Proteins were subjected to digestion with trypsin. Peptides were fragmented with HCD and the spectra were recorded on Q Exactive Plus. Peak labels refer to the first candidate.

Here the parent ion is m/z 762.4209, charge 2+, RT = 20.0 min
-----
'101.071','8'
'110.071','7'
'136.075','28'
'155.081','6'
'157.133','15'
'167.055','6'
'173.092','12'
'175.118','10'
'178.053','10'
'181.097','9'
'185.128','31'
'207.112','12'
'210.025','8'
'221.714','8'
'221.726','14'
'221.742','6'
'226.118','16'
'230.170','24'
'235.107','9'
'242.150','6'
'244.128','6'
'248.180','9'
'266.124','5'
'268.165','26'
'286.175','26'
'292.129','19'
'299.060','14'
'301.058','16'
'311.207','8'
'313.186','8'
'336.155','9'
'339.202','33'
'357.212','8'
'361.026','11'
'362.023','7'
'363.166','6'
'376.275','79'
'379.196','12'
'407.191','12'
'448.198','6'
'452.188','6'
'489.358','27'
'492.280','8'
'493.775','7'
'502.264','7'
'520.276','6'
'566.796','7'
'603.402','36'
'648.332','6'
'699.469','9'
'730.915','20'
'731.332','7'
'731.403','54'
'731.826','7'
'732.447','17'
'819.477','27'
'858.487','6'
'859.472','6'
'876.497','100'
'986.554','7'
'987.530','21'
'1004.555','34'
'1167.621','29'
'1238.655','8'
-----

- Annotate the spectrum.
  876.50 → y6
376.28 → y1
603.40 → y3
1004.56 → y7
339.20 → b4-H2O
185.13 → b2
1167.62 → y8
136.08 → Y immonium
819.48 → y5
489.36 → y2
286.18 → b3
268.17 → b3-H2O
230.17 → intact tag
987.53 → y7-NH3
292.13 → internal-YQ
732.45 → y4
226.12 → internal-ATA-H2O
157.13 → a2
173.09 → internal-AT
407.19 → internal-ATAY
207.11 → internal-AY-CO
336.16 → internal-TAY
235.11 → internal-AY
357.21 → b4
492.28 → a5
1238.66 → y9
101.07 → Q immonium
986.55 → y7-H2O
502.26 → b5-H2O
493.78 → y7-H2O++
155.08 → internal-AT-H2O
244.13 → internal-ATA
363.17 → internal-AYQ
648.33 → b6
859.47 → y6-NH3
858.49 → y6-H2O
520.28 → b5

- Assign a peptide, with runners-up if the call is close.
  IATAYQGSENIK[TMT6plex]
Probability correct: 99%